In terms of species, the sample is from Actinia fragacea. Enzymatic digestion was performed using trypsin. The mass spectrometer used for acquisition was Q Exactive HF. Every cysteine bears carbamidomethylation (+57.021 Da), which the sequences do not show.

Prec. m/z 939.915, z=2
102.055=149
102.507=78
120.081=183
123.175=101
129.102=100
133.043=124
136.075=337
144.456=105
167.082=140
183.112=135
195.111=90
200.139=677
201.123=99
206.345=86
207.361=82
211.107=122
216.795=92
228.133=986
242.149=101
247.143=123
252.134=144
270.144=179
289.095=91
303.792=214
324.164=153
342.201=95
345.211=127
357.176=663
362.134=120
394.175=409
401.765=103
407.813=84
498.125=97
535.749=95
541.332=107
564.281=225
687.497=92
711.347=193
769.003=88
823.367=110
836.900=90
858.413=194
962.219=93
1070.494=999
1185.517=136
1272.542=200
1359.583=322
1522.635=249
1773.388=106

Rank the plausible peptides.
{"NLEYSSDPDFFGICSK": "99%"}

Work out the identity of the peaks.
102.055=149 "imm. E"
102.507=78 "n/a"
120.081=183 "imm. F"
123.175=101 "n/a"
129.102=100 "y1-H2O+"
133.043=124 "imm. C(cam)"
136.075=337 "imm. Y"
144.456=105 "n/a"
167.082=140 "n/a"
183.112=135 "n/a"
195.111=90 "n/a"
200.139=677 "a2+"
201.123=99 "n/a"
206.345=86 "n/a"
207.361=82 "n/a"
211.107=122 "b2-NH3+"
216.795=92 "n/a"
228.133=986 "b2+"
242.149=101 "n/a"
247.143=123 "n/a"
252.134=144 "n/a"
270.144=179 "n/a"
289.095=91 "n/a"
303.792=214 "n/a"
324.164=153 "n/a"
342.201=95 "n/a"
345.211=127 "n/a"
357.176=663 "b3+"
362.134=120 "n/a"
394.175=409 "y3+"
401.765=103 "n/a"
407.813=84 "n/a"
498.125=97 "n/a"
535.749=95 "y9++"
541.332=107 "n/a"
564.281=225 "y5+"
687.497=92 "n/a"
711.347=193 "y6+"
769.003=88 "n/a"
823.367=110 "n/a"
836.900=90 "n/a"
858.413=194 "y7+"
962.219=93 "n/a"
1070.494=999 "y9+"
1185.517=136 "y10+"
1272.542=200 "y11+"
1359.583=322 "y12+"
1522.635=249 "y13+"
1773.388=106 "n/a"

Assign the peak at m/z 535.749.
m/z 535.749 is identified as y9++, representing the last 9 residues (PDFFGICSK), charge 2+.

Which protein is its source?
Zyxin (LOC116286839, A0A6P8H1K7, Actinia tenebrosa), residues 88 to 103.